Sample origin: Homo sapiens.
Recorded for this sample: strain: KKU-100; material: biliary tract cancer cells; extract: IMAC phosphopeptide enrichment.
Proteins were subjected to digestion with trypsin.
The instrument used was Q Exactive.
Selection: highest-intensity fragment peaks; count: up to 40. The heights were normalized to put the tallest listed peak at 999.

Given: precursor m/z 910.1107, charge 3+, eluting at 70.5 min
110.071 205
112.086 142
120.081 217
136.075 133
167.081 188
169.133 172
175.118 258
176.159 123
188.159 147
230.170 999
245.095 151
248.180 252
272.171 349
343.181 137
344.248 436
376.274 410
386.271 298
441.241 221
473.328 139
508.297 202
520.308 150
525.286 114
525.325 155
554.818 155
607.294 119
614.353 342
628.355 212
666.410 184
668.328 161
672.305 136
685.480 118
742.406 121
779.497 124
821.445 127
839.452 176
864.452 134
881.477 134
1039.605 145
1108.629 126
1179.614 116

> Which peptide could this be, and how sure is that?
1. (tmt)-RPLSIQDS(ph)FVEVS(ph)PVC(cam)PRPR - 99%

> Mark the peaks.
immonium R-NH3 = 112.086 | immonium F = 120.081 | y1 = 175.118 | cleaved tag = 230.170 | y2 = 272.171 | y5 2+ = 343.181 | b1 = 386.271 | y7 2+ = 441.241 | y4-NH3 = 508.297 | b7 2+ = 520.308 | y9-H3PO4 2+ = 525.286 | y4 = 525.325 | b8-H3PO4 2+ = 554.818 | b9-H3PO4 2+ = 628.355 | b4-NH3 = 666.410 | y5-NH3 = 668.328 | b11-H3PO4 2+ = 742.406 | b5-NH3 = 779.497 | y7-NH3 = 864.452 | y7 = 881.477 | b7 = 1039.605 | b8-H3PO4 = 1108.629

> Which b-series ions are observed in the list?
b1 and b7.

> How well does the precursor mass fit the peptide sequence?
The calculated m/z is 910.1130, so the error is -2.5 ppm.